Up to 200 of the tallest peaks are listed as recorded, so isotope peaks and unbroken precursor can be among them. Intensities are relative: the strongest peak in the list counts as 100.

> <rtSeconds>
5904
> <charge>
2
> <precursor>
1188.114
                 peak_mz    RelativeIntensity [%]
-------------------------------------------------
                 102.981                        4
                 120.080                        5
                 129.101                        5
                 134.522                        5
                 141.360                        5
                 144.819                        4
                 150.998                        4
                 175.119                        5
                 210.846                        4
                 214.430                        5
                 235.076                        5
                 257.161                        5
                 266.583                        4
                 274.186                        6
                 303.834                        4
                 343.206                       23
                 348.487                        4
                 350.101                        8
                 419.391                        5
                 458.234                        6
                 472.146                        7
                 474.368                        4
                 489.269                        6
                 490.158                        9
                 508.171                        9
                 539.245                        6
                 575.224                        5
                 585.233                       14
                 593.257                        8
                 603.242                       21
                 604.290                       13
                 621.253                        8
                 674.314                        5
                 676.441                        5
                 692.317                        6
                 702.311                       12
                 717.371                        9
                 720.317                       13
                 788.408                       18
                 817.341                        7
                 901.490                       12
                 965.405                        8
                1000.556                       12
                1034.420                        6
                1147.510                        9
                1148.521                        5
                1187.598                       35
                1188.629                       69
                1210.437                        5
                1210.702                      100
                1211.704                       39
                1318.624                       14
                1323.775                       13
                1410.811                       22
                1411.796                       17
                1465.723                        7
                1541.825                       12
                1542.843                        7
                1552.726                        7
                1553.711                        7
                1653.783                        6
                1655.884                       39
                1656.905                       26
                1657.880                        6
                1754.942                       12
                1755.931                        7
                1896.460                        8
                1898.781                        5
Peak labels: y4 (489.27), y5 +D (604.29), y6 +I (717.37), y7 +A (788.41), y8 +L (901.49), y9 +V (1000.56), y11 +PI (1210.70), y12 +I (1323.78), y13 +S (1410.81), y14 +M (1541.83), y15 +N (1655.88), y16 +V (1754.94), b2 +SM[+15.9949] (235.08), b3 +D (350.10), b5 +GT (508.17), b6 +L (621.25), b7 +V (720.32), b9 +NM (965.41), y1-18 (129.10), y2-18 (257.16), b5-18 (490.16), b6-18 (603.24), b7-18 (702.31), b8-17 (817.34), b10-18 (1034.42), b11-18 (1147.51), a6 (593.26), b11-18 iso1 (1148.52), y11 iso1 (1211.70), y16 iso1 (1755.93)
Matches:
  SM[+15.9949]DGTLVNMSIPIVLAIDDVQK (confidence 99%)
Modified residues: oxidation on M2 | Calculated mass: 2374.2124 Da | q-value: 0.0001 | Measured neutral mass: 2374.213 Da | Residues whose order the peaks leave open: S1-M2, G4-T5, P12-I13, D19-K22
Likely also present: ESDWGFTSFMPLQDLYDPAR [z=2] - y1 (175.12), y3 (343.21), y4 (458.23), y10 (1187.60), y13 (1552.73), y14 (1653.78)

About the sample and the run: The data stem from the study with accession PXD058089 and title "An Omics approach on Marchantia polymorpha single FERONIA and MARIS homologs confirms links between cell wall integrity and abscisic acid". Species sampled: Marchantia polymorpha. Experimental condition: run type: fraction series; material: thallus with rhizoids; pooled conditions: Tak-1, Tak-2, Mpfer-1, Mpmri-1; extract: strong cation exchange fractionation; fraction: SCX fraction 7. The proteins were cleaved with trypsin. Mass spectrometer Q Exactive Plus, fragmentation HCD.